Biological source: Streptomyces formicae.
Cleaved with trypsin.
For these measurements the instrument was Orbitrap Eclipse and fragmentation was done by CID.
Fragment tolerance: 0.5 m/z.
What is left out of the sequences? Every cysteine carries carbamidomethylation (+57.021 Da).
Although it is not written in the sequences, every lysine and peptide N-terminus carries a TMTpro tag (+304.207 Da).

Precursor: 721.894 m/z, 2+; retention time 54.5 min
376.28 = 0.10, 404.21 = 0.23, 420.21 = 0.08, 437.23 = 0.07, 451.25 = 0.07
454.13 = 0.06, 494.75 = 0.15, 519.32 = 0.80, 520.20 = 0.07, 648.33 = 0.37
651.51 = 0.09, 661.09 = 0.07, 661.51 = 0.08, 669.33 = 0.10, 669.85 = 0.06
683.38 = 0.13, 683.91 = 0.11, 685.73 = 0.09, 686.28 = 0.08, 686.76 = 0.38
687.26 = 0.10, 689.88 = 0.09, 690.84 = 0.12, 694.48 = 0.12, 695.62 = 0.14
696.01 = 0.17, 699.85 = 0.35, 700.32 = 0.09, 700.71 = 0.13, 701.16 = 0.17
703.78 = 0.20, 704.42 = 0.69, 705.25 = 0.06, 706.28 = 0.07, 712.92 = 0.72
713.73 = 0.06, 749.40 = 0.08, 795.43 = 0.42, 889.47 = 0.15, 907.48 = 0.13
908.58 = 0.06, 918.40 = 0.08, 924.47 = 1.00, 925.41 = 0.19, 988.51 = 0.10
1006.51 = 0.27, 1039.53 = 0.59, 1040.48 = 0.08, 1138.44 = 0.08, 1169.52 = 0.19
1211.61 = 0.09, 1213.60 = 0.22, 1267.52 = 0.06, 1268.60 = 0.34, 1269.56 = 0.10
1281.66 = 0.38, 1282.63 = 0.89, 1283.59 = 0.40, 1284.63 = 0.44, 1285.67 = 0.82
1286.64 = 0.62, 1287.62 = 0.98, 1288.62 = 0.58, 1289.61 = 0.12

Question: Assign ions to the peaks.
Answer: 376.28 (a1) | 404.21 (b1) | 420.21 (y3-NH3) | 437.23 (y3) | 519.32 (b2) | 648.33 (b3) | 694.48 (y6) | 712.92 (prec-H2O(2+)) | 749.40 (b4) | 795.43 (y7) | 889.47 (b6-H2O) | 907.48 (b6) | 908.58 (b6+i) | 924.47 (y8) | 925.41 (y8+i) | 988.51 (b7-H2O) | 1006.51 (b7) | 1039.53 (y9) | 1040.48 (y9+i) | 1169.52 (b8) | 1268.60 (b9) | 1269.56 (b9+i)

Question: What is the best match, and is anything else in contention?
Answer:
  VDETGTVYVR [0.99]

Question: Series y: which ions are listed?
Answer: y3, y6, y7, y8 and y9.